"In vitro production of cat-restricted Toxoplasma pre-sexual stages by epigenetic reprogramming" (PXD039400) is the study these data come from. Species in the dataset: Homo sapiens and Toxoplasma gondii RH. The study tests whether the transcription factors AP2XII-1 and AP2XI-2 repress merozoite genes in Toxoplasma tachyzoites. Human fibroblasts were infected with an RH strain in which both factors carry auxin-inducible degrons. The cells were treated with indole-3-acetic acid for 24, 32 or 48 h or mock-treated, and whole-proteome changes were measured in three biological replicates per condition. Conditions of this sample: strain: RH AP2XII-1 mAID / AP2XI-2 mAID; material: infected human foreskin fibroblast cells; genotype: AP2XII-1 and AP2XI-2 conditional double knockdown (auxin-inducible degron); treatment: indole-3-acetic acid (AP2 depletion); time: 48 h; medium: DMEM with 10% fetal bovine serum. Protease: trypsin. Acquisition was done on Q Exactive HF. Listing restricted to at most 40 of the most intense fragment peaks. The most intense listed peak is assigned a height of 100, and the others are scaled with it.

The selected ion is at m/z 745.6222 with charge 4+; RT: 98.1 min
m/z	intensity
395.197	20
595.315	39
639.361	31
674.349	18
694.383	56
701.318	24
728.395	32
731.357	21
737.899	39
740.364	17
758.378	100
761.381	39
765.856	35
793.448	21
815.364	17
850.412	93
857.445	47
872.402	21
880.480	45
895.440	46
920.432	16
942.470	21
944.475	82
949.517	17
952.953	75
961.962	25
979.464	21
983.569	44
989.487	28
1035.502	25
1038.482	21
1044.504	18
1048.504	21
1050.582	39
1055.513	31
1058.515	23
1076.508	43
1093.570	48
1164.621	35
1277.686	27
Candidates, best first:
  EPAAQQKDPEKEQSLENLSVYTVTM(+15.99)K	0.90
Mods: oxidation on M25; Molecular formula: C127H207N33O47S; Calculated monoisotopic mass: 2978.4543 Da; Bonds covered: 7 of 25; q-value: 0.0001
Fragment assignments:
| m/z | ion |
|---|---|
| 395.197 | y3 |
| 595.315 | y5 |
| 694.383 | y6-CH4SO |
| 731.357 | b13-H2O²⁺ |
| 740.364 | b13²⁺ |
| 758.378 | y6 |
| 793.448 | y7-CH4SO |
| 850.412 | b8-H2O |
| 857.445 | y7 |
| 880.480 | y8-CH4SO |
| 944.475 | y8 |
| 952.953 | b17-H2O²⁺ |
| 961.962 | b17²⁺ |
| 1076.508 | b10-H2O |